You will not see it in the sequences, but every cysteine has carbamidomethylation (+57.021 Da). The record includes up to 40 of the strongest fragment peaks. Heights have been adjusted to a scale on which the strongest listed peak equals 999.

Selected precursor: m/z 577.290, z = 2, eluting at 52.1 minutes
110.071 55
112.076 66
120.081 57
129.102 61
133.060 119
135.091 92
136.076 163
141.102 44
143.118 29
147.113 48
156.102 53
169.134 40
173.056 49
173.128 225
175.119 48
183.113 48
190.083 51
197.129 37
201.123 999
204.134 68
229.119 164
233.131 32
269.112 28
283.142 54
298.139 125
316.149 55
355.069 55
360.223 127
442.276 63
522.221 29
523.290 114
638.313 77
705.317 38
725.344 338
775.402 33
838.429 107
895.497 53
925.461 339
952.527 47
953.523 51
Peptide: DISLSDYK[Formyl]GK
Est. probability: 0.90
Also possible: n/a
Mods: formylation on K8 | Elemental formula: C50H80N12O19 | Intensity explained: 66% | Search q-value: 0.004 | Source protein: Peroxiredoxin-1 (PRDX1, Q06830) | Residues the ladder does not order: D1-I2
Fragment assignments: 201.123 a2, 925.461 y8, 725.344 y6, 229.119 b2, 136.076 Imm-Y, 360.223 y3, 298.139 b3-H2O, 523.290 y4, 838.429 y7, 638.313 y5, 204.134 y2, 129.102 y1-H2O, 316.149 b3, 147.113 y1, 522.221 int(SDYK[Formyl])

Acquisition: Material from Homo sapiens was analysed. Sample details: material: laser-microdissected kidney biopsy tissue (FFPE); clinical group: idiopathic nephrotic syndrome. Proteolysis was carried out with trypsin. MS/MS on Orbitrap Exploris 480, fragmentation by HCD.